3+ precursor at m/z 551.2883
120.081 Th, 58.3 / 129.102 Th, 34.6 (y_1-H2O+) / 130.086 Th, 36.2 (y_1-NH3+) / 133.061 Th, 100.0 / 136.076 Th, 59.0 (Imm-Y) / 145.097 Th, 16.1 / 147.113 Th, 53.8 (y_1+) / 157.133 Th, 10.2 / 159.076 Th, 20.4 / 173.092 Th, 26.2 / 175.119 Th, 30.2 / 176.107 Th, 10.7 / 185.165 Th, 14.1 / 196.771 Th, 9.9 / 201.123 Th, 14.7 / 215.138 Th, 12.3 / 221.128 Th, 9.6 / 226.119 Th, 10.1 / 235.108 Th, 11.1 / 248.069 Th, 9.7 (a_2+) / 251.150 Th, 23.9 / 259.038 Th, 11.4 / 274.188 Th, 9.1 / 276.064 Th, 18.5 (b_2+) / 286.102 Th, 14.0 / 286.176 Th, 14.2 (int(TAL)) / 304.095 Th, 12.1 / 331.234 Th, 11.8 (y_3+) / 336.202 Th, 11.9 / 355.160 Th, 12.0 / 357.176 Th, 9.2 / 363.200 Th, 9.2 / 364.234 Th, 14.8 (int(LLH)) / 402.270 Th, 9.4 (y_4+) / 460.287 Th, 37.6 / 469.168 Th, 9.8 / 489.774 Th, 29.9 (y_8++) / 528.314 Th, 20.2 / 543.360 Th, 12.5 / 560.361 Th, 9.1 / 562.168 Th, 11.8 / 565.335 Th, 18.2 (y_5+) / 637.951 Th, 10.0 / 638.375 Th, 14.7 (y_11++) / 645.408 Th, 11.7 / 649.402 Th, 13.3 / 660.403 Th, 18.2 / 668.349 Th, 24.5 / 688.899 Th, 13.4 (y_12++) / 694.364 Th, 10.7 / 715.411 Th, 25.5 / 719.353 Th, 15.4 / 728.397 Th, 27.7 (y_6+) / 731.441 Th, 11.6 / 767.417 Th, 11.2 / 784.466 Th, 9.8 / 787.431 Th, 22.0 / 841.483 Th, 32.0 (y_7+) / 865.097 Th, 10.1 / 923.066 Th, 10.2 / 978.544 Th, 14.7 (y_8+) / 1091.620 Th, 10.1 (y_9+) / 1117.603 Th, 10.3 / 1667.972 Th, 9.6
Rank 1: DC(+57.02)TALLHLYYAALK
Probability correct: 99%
Calculated mass: 1650.8440 Da
Bond coverage: 10 of 13
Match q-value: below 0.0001
Precursor neutral mass: 1650.843 Da
Stretches of unproven order: D1-C2, A4-L5, A12-L13

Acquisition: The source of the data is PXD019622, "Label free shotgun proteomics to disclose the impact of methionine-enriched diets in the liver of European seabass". Sample species: Dicentrarchus labrax. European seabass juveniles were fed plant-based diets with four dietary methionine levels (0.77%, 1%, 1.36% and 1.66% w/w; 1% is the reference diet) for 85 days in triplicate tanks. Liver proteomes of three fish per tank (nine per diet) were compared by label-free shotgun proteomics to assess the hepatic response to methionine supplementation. Conditions of this sample: material: liver; time: 85 days of feeding. Proteolysis: trypsin. Note that the instrument was Q Exactive.